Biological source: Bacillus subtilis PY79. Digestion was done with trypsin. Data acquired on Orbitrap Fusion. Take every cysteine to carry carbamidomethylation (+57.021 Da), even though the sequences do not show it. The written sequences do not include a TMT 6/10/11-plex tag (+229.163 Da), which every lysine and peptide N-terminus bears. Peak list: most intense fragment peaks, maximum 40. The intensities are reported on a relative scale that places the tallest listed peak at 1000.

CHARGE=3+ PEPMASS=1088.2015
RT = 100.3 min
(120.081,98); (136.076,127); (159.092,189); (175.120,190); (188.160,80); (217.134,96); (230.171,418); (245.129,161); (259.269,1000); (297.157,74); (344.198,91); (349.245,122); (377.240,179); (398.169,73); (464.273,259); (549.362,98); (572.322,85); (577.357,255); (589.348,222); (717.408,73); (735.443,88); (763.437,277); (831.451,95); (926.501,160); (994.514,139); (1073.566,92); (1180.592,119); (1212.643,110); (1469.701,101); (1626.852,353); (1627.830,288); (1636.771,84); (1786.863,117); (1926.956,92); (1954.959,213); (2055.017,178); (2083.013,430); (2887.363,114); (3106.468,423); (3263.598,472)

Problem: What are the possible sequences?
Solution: FSLWYFRPQGDCPAQWYNQPFVAR (0.99)

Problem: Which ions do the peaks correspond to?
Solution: {"2083.013": "b15", "230.171": "whole tag", "763.437": "b4", "464.273": "b2", "577.357": "b3", "589.348": "y5", "1954.959": "b14", "175.120": "y1", "159.092": "imm(W)", "377.240": "b1", "2055.017": "a15", "245.129": "int PF", "926.501": "b5", "994.514": "y8", "136.076": "imm(Y)", "349.245": "a1", "1180.592": "y9", "1786.863": "b12", "1212.643": "b7-17", "549.362": "a3", "120.081": "imm(F)", "217.134": "int PF-28", "831.451": "y7", "1926.956": "a14", "1073.566": "b6", "344.198": "int PFV", "735.443": "a4", "572.322": "y5-17", "1636.771": "y13", "297.157": "int PAQ", "717.408": "y6", "398.169": "int PQGD"}